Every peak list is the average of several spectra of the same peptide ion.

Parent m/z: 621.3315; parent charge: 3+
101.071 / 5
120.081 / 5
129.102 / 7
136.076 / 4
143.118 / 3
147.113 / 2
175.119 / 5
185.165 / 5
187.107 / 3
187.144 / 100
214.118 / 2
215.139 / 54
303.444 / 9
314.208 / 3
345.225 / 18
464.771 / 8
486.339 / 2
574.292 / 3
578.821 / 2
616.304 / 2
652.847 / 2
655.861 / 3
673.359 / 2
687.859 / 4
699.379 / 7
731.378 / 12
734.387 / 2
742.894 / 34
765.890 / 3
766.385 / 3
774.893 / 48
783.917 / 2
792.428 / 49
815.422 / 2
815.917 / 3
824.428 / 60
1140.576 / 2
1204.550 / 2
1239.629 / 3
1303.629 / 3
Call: TLVSSAM[Oxidation]IDRVVNDLGR 0.99
Modifications: oxidation on M7 | Chemical formula: C77H136N24O27S | Theoretical neutral mass: 1860.9727 Da | Matched intensity: 88% | Bonds covered: 11 of 16 | Order not fixed by the main ion series: T1-L2, A6-M7, I8-D9, R10-V11, N13-D14
Fragment annotation:
- a2, 187.144
- y15^2+, 824.428
- b2, 215.139
- y15-64^2+, 792.428
- y14^2+, 774.893
- y14-64^2+, 742.894
- y3, 345.225
- y13^2+, 731.378
- y8^2+, 464.771
- y13-64^2+, 699.379
- y1, 175.119
- y12^2+, 687.859
- b15^2+, 815.917
- b3, 314.208
- y12-64^2+, 655.861
- y14-17^2+, 766.385
- y5, 574.292
- y14-18^2+, 765.890
- int VS, 187.107
- y15-18^2+, 815.422
- y10^2+, 578.821
- int VN, 214.118
- y6, 673.359

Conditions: The material is from Escherichia coli. The peptide ions were fragmented by HCD.